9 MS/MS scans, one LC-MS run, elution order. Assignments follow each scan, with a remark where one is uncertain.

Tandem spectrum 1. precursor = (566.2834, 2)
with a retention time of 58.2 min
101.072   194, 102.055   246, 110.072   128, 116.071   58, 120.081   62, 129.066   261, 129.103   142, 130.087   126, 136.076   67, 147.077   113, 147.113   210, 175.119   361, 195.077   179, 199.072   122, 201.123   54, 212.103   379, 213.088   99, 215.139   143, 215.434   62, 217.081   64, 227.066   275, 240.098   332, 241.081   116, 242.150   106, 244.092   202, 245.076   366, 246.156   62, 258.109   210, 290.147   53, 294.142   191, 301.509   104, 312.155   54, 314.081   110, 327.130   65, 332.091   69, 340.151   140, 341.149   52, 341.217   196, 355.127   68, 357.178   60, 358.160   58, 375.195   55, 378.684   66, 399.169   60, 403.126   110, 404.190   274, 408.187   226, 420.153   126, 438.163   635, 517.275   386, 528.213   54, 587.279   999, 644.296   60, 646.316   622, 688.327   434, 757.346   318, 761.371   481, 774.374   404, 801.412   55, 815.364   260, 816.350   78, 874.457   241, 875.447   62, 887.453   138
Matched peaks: none made
Hits: unidentified
Part of the spectrum fits: EDLQELNDR/2 at m/z 566.27, with 175.119: y1, 245.076: b2, 290.147: y2, 358.160: b3, 404.190: y3, 517.275: y4, 646.316: y5, 774.374: y6, 887.453: y7

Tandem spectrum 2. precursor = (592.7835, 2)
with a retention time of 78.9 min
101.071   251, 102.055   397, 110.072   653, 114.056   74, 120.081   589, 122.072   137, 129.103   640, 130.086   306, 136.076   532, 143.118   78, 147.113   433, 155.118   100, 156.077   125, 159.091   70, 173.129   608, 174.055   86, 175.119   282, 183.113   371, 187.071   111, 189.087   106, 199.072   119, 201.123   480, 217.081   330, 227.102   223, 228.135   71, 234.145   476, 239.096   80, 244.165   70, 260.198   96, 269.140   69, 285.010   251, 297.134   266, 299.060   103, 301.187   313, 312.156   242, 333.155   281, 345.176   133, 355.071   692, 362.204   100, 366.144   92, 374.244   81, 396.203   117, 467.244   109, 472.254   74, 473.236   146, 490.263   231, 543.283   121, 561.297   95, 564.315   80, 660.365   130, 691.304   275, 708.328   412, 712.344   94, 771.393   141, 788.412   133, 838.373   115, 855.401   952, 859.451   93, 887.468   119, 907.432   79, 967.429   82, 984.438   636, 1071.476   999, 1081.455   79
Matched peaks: none made
Hits: no confident match

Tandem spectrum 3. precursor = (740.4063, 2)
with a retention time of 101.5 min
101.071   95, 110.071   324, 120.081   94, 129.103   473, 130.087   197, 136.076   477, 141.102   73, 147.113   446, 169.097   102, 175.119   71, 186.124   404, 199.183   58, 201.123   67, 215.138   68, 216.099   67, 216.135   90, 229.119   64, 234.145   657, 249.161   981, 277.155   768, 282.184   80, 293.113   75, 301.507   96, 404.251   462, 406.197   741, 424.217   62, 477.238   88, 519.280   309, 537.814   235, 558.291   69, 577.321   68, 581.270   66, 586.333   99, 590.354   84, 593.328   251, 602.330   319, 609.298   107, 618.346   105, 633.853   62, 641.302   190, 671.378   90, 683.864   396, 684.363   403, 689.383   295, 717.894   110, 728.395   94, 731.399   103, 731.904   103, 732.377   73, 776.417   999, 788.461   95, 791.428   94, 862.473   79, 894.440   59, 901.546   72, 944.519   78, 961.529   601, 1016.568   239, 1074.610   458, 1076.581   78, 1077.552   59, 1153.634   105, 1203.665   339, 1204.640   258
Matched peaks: none made
Hits: unknown

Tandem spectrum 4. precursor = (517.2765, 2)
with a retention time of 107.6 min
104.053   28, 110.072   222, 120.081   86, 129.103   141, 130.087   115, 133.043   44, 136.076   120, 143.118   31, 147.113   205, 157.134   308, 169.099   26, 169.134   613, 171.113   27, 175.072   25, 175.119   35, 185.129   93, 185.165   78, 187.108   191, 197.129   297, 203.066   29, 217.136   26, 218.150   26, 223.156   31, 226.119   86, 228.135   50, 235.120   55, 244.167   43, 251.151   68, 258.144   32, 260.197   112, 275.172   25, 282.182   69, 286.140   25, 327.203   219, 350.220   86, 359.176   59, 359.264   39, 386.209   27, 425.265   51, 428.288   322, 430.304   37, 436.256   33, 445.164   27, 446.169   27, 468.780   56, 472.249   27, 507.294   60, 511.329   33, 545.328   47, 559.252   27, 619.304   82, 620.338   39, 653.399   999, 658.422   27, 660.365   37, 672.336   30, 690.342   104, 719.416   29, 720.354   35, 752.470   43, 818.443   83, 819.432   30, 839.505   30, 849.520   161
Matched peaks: none made
Hits: unknown

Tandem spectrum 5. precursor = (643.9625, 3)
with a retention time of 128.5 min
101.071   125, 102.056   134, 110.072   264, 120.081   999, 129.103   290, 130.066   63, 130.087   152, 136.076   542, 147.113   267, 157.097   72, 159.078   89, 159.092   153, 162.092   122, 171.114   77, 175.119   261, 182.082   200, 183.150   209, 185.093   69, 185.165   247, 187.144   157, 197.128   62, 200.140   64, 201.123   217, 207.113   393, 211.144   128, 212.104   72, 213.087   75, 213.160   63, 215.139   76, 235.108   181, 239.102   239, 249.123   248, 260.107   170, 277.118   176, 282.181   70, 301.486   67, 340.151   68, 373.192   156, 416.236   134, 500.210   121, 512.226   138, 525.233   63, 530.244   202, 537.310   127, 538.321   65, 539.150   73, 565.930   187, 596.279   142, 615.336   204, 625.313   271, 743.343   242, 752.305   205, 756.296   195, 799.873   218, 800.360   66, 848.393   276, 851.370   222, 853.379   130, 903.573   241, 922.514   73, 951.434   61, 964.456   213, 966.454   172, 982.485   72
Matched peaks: none made
Hits: unidentified

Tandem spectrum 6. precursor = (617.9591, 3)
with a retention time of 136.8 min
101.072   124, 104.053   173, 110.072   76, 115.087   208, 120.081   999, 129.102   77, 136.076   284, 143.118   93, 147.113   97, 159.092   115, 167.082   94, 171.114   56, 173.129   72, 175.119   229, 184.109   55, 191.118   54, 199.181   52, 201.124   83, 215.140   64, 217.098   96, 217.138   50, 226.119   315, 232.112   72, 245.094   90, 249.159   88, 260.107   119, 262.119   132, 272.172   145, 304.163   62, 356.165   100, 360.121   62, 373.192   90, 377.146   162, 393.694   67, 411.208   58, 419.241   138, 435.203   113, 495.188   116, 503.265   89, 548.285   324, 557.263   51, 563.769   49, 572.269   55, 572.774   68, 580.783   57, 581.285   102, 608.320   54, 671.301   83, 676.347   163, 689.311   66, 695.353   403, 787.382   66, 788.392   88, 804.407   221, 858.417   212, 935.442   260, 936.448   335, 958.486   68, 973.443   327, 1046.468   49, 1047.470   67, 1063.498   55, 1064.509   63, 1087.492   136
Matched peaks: none made
Hits: unknown
Part of the spectrum fits: FNDYFEFPR/2 at m/z 617.78, with 175.119: y1, 262.119: b2, 272.172: y2, 377.146: b3, 419.241: y3, 548.285: y4, 695.353: y5, 858.417: y6, 973.443: y7

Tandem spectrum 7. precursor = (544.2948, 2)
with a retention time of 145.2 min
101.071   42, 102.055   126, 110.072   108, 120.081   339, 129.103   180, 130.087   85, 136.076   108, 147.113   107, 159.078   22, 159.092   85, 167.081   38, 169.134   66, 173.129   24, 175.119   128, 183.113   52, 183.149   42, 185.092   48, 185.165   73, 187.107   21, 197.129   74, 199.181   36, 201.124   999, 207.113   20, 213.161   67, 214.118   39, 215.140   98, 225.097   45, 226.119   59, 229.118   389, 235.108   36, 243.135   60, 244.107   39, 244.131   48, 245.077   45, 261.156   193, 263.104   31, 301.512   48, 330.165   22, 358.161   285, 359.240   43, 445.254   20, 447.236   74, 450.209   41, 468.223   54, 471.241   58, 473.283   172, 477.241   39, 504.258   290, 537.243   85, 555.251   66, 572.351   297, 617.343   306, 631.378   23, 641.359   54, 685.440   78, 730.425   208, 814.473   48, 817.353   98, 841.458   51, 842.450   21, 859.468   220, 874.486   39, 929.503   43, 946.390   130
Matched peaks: 147.113: y1, 261.156: y2, 447.236: y3, 504.258: y4, 617.343: y5, 730.425: y6, 859.468: y7, 229.118: b2, 358.161: b3, 471.241: b4, 129.103: y1-H2O, 130.087: y1-NH3, 244.131: y2-NH3, 841.458: y7-H2O, 842.450: y7-NH3, 201.124: a2, 330.165: a3, 215.140: internal-LE-CO, 243.135: internal-LE, 244.107: internal-GW, 102.055: imm. E, 159.092: imm. W
Hits:
- DLEILGWNK (prob. 0.98)
Calculated monoisotopic mass: 1086.5710 Da | Protein: E3 ubiquitin-protein ligase FANCL (FANCL, A0A8V0YT00)
Likely interfering peptide: HSGSVSFDEIVNIAR/3 at m/z 544.28, with 175.119: y1, 225.097: b2, 359.240: y3, 468.223: b5, 473.283: y4, 555.251: b6, 572.351: y5, 685.440: y6, 817.353: b8, 929.503: y8, 946.390: b9

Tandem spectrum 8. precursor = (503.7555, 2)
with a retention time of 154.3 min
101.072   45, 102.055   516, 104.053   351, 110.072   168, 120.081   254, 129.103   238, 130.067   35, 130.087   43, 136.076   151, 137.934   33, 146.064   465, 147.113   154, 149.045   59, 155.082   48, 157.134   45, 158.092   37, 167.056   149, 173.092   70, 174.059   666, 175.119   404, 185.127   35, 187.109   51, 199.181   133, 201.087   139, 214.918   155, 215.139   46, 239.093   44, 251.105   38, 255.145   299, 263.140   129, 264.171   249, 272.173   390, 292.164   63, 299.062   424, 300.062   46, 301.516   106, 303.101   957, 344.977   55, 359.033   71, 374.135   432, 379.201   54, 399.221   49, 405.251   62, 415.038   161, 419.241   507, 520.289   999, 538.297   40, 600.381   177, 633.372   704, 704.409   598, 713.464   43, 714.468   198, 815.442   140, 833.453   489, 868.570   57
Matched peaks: 175.119: y1, 272.173: y2, 419.241: y3, 520.289: y4, 633.372: y5, 704.409: y6, 833.453: y7, 174.059: b1, 303.101: b2, 374.135: b3, 158.092: y1-NH3, 255.145: y2-NH3, 815.442: y7-H2O, 146.064: a1, 157.134: internal-AL-CO, 173.092: internal-EA-CO, 185.127: internal-AL, 201.087: internal-EA, 215.139: internal-LT, 102.055: imm. E, 104.053: imm. M, 120.081: imm. F
Hits:
- [Acetyl]-MEALTFPR (prob. 0.99)
Calculated monoisotopic mass: 1005.4954 Da | Protein: Kinetochore protein Nuf2 (NUF2, Q76I90)

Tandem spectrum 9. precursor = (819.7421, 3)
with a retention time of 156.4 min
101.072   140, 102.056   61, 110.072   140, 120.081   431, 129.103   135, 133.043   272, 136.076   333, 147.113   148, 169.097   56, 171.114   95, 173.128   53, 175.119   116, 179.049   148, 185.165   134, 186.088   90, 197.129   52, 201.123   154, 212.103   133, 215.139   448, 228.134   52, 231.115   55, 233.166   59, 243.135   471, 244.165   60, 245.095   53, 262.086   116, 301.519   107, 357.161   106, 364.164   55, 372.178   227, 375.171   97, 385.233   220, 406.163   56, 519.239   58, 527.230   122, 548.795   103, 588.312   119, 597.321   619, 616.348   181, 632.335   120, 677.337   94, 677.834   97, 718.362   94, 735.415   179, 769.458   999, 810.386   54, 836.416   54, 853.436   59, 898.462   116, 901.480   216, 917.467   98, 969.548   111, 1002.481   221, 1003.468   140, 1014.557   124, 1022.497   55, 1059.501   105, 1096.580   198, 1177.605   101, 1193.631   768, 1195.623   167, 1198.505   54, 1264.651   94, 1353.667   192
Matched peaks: none made
Hits: unidentified

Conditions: Automated in-StageTip (PreOmics iST) lysis, reduction and alkylation at 95 °C, trypsin/LysC digestion; eukaryotic peptides fractionated into 8 high-pH reversed-phase fractions; nanoLC on uPAC micropillar columns, label-free DDA on Q Exactive HF-X. Recorded for this sample: organism: Gallus gallus; fraction: high-pH fraction 7. Protease for the digest: trypsin. Precursor fragmentation: HCD.